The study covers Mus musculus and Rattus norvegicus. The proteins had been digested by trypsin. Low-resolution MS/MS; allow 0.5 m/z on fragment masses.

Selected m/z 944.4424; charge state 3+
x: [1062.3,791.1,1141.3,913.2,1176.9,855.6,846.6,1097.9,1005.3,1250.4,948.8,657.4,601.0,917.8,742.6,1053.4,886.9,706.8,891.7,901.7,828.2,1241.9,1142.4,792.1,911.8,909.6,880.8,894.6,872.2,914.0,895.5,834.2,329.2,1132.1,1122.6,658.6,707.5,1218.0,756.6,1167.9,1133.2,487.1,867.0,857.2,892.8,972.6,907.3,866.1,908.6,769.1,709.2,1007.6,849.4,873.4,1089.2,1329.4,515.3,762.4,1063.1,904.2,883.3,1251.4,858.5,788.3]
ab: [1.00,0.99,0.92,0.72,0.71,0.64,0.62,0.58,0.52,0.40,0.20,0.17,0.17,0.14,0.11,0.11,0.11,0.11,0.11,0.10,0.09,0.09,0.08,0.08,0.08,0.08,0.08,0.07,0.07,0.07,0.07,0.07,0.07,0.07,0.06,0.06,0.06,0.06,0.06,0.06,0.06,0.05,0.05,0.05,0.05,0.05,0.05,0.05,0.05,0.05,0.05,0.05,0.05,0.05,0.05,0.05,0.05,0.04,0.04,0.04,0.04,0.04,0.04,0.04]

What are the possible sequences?
- SSSAM(ox)ASANLADEPAPDVEAEDGRLGVR [99%]

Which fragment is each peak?
657.4 (y6+), 329.2 (y6++), 901.7 (y8+), 972.6 (y9+), 601.0 (y11++), 706.8 (y13++), 742.6 (y14++), 791.1 (y15++), 855.6 (y16++), 913.2 (y17++), 948.8 (y18++), 1005.3 (y19++), 1062.3 (y20++), 1097.9 (y21++), 1141.3 (y22++), 1176.9 (y23++), 1250.4 (y24++), 709.2 (b8+), 1007.6 (b11+), 1122.6 (b12+), 866.1 (b18++), 846.6 (y16-H2O++), 828.2 (y24-H2O+++ or y24-NH3+++), 1053.4 (y20-H2O++ or y20-NH3++), 1241.9 (b25-H2O++ or y24-NH3++), 658.6 (y6+ isotope)

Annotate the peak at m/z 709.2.
The ion b8+ accounts for m/z 709.2: the first 8 residues (SSSAMASA), charge 1+.

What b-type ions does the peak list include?
b8, b11, b12 and b18.